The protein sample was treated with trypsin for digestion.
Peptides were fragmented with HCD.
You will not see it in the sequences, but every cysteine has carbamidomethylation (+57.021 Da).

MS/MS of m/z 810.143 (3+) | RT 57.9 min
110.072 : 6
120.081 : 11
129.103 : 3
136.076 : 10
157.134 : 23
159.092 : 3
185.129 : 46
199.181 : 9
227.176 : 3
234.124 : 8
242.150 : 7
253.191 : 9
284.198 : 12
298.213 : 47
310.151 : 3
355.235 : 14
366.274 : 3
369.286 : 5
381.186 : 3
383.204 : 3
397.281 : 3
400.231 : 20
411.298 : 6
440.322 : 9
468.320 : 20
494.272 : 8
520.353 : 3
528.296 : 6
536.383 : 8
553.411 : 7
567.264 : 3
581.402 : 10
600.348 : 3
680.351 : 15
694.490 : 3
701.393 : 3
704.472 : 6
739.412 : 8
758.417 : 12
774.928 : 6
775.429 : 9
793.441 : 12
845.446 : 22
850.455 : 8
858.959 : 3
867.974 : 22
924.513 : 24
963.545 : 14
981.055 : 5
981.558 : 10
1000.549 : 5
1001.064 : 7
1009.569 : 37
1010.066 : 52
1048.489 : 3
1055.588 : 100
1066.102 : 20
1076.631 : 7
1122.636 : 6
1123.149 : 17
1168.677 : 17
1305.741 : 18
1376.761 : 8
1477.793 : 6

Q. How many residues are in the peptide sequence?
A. Length: 23 residues.

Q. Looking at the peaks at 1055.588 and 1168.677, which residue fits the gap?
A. The difference is 113.089, which corresponds to leucine or isoleucine (L/I), residue mass 113.084.

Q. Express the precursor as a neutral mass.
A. (m/z − 1.00728) × 3 = 2427.407 Da.

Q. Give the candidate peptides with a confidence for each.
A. ALLLGILWATAHLPLSGTSLPQR
Certainty: 0.99
Alternative assignments: none

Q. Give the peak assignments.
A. 400.231 y3, 600.348 y5, 701.393 y6, 758.417 y7, 845.446 y8, 1055.588 y10, 528.296 y10++, 1168.677 y11, 1305.741 y12, 1376.761 y13, 739.412 y14++, 774.928 y15++, 867.974 y16++, 924.513 y17++, 981.055 y18++, 1009.569 y19++, 1066.102 y20++, 1122.636 y21++, 185.129 b2, 298.213 b3, 411.298 b4, 468.320 b5, 581.402 b6, 694.490 b7, 383.204 y3-NH3, 858.959 y16-H2O++, 1000.549 y19-H2O++, 1001.064 y19-NH3++, 157.134 a2, 440.322 a5, 553.411 a6, 199.181 internal LL-CO, 227.176 internal LL, 284.198 internal LLG, 310.151 internal TAH, 381.186 internal ATAH, 397.281 internal LLLG, 110.072 imm(H), 159.092 imm(W), 775.429 y15++ M+1, 981.558 y18++ M+1, 1010.066 y19++ M+1

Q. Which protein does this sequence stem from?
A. Sodium/potassium/calcium exchanger 5 (SLC24A5, Q71RS6), residues 13 to 35.

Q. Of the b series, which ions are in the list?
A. b2, b3, b4, b5, b6 and b7.

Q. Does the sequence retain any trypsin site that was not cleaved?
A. Missed sites: 0.

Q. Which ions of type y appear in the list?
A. y3, y5, y6, y7, y8, y10, y11, y12, y13, y14, y15, y16, y17, y18, y19, y20 and y21.